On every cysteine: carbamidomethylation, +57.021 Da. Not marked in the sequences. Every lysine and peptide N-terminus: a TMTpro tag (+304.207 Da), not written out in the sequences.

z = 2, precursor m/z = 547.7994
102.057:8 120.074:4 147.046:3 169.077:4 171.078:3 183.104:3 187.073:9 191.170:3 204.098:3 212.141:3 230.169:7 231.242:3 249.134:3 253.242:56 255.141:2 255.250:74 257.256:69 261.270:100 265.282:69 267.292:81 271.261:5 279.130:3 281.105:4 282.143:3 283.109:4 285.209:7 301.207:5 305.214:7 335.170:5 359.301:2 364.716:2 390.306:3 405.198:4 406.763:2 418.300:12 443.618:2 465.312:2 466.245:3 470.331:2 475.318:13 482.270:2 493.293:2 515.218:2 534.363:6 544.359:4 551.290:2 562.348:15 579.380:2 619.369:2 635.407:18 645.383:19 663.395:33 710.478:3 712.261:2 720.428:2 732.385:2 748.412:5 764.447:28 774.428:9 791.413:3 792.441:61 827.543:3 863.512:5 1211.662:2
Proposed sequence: LGSTEVAN
Certainty: 90%
Close rivals: none
Modified residues: only the fixed ones | Precursor mass error: -8.9 ppm | Matched intensity: 28% | Bonds covered: 6 of 7 | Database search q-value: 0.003 | Precursor neutral mass: 1093.584 Da | Cleavage: one end was not made by the enzyme
Marked peaks:
ion	m/z
y2	204.098
b1	418.300
b2	475.318
b3	562.348
b4	663.395
b5	792.441
y2-NH3	187.073
b4-H2O	645.383
b5-H2O	774.428
a1	390.306
a3	534.363
a4	635.407
a5	764.447
whole tag	305.214

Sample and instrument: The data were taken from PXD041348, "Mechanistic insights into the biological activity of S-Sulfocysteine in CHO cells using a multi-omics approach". The sample comes from Cricetulus griseus. Recorded for this sample: run type: fraction series; strain: CHO-K1 GS; material: cells; extract: tryptic peptides, high pH reversed-phase fraction; fraction: fraction 1. Cleaved with trypsin. Instrument = timsTOF Pro.